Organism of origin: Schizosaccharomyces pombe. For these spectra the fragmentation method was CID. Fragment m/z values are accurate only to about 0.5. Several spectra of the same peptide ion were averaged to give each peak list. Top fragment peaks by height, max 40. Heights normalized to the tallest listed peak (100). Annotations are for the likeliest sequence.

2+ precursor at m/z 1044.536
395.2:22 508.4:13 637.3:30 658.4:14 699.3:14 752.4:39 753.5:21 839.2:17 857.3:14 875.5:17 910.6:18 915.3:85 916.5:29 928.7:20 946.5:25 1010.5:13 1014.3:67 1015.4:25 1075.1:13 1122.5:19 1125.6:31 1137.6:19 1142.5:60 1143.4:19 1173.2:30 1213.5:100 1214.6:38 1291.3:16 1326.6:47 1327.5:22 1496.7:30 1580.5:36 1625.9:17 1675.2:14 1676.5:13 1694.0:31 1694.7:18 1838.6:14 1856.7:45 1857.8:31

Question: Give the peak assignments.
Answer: y3 395.2; y4 508.4; y5 637.3; y6 752.4; y7 915.3; y8 1014.3; y9 1142.5; y10 1213.5; y11 1326.6; y13 1496.7; y14 1625.9; b8 875.5; b9 946.5; b14 1580.5; b15 1694.0; b16 1856.7; b8-H2O 857.3; y6 isotope 753.5; y8 isotope 1015.4; y9 isotope 1143.4; y10 isotope 1214.6; y11 isotope 1327.5; b16 isotope 1857.8

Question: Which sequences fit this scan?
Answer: FTTIEGLLAQVYDELYGR
Confidence in the match: 99%
Alternatives: n/a